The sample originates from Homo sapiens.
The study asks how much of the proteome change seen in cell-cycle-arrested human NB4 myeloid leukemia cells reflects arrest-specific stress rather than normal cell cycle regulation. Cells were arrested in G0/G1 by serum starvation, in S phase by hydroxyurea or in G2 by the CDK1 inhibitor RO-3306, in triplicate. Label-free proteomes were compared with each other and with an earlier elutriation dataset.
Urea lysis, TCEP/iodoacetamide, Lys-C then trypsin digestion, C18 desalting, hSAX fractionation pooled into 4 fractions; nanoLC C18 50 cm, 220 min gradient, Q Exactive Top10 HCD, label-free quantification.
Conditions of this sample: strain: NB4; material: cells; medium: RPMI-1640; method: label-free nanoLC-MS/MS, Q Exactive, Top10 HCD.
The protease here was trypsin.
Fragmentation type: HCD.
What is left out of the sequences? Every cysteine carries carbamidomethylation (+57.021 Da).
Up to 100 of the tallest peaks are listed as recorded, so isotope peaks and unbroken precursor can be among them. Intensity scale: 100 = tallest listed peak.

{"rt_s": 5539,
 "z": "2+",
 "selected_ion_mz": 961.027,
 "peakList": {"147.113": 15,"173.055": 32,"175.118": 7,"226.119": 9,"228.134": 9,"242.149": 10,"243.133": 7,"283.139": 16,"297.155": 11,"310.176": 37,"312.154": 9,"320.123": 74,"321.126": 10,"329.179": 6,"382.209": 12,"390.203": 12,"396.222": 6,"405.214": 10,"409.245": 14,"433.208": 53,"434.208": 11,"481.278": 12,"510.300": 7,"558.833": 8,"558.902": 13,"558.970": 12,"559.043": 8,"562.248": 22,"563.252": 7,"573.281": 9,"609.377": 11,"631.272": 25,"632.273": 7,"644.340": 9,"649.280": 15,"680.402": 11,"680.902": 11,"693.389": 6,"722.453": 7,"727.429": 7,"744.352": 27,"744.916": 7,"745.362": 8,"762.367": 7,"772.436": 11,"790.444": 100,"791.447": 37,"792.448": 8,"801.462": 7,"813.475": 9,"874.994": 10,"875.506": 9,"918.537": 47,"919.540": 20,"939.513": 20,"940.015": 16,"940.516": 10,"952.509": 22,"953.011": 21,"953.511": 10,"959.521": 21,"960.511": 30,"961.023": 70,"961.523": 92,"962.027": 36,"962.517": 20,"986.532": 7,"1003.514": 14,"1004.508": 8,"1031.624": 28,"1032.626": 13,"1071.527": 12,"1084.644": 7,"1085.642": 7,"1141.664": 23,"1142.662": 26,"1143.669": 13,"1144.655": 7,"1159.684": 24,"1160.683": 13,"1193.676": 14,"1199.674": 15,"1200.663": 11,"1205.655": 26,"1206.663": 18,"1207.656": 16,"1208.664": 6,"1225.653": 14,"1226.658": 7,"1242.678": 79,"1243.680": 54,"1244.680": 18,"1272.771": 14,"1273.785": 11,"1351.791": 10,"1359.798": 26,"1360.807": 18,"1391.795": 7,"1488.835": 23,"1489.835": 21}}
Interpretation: (carb)-EFIESLQLKPGQVVYK (99%)
Mods: carbamylation on the N-terminus | Chemical formula: C89H141N21O26 | Matched intensity: 66% | From protein: Palmitoyltransferase ZDHHC3 (ZDHHC3, Q9NYG2)
Peaks accounted for:
ion	m/z
y1	147.113
b1	173.055
int. QV	228.134
int. LQ	242.149
int. IE	243.133
int. PGQ	283.139
y2	310.176
b2	320.123
b2 isotope	321.126
int. SLQ	329.179
int. PGQV	382.209
int. FIE	390.203
a3	405.214
y3	409.245
b3	433.208
b3 isotope	434.208
int. PGQVV	481.278
b4	562.248
b4 isotope	563.252
b5-H2O	631.272
b5-H2O isotope	632.273
int. PGQVVY	644.340
b5	649.280
y12^2+	680.402
y12^2+ isotope	680.902
y6	693.389
b6-H2O	744.352
y13^2+	744.916
b6-H2O isotope	745.362
b6	762.367
y7	790.444
y7 isotope	791.447
y7 2nd isotope	792.448
y14^2+	801.462
y15^2+	874.994
y8	918.537
y8 isotope	919.540
parent-NH3^2+	952.509
parent-NH3^2+ isotope	953.011
parent-NH3^2+ 2nd isotope	953.511
parent^2+	961.023
parent^2+ isotope	961.523
parent^2+ 2nd isotope	962.027
b8	1003.514
y9	1031.624
y9 isotope	1032.626
y10-NH3	1142.662
y10-NH3 isotope	1143.669
y10	1159.684
y10 isotope	1160.683
y11	1272.771
y11 isotope	1273.785
y12	1359.798
y12 isotope	1360.807
y13	1488.835
y13 isotope	1489.835